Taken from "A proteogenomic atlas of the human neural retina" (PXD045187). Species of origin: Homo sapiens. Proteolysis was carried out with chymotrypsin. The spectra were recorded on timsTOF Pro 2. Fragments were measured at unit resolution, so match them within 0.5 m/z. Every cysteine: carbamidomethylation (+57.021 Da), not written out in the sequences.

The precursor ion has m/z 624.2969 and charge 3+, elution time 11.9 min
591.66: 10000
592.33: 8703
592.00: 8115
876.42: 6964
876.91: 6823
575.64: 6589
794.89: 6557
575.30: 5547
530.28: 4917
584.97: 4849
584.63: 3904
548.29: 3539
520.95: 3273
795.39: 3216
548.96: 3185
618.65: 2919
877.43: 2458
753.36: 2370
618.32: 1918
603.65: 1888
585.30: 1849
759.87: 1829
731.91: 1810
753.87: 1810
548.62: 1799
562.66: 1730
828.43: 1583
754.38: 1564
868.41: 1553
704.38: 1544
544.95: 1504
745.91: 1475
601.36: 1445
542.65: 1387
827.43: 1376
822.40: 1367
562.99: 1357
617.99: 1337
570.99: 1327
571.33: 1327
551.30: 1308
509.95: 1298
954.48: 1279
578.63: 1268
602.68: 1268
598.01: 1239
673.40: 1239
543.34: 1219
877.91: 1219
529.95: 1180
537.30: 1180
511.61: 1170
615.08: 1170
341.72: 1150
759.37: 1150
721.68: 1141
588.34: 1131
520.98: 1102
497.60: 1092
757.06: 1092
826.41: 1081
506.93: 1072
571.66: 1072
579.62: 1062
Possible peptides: none found
Observed mass: 1869.869 Da